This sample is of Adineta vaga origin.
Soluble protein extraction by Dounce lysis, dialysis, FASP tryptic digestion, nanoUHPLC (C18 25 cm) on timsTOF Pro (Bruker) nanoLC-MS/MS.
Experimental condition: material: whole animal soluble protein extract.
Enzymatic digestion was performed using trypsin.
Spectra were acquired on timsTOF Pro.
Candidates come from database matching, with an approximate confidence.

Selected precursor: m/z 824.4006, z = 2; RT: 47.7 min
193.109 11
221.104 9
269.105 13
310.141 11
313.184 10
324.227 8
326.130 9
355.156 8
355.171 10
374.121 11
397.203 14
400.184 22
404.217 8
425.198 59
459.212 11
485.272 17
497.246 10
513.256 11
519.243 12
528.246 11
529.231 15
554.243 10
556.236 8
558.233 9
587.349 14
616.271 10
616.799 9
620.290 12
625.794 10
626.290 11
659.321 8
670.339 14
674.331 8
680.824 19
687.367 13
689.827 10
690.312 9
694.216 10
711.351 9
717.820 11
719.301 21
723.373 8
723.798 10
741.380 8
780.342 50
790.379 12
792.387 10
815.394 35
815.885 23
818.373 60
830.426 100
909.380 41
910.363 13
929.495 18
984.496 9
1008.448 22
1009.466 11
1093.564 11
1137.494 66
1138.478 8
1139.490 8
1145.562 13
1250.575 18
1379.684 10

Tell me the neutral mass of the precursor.
1646.787 Da; that is (m/z − 1.00728) times 2.

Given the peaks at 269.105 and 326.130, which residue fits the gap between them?
The gap equals 57.025 and corresponds to glycine (G), which has a residue mass of 57.021.

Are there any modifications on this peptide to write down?
No, there is none to report.

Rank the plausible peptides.
HMGVMYVPLTDEQK
Posterior probability: 0.99

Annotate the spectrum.
269.11 b2
326.13 b3
397.20 a4
404.22 y3
425.20 b4
459.21 int(LTDE)
519.24 y4
528.25 a5
556.24 b5
620.29 y5
719.30 b6
790.38 a7
815.39 precursor-H2O(2+)
815.89 precursor-NH3(2+)
818.37 b7
830.43 y7
929.50 y8
1379.68 y12

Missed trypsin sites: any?
None present.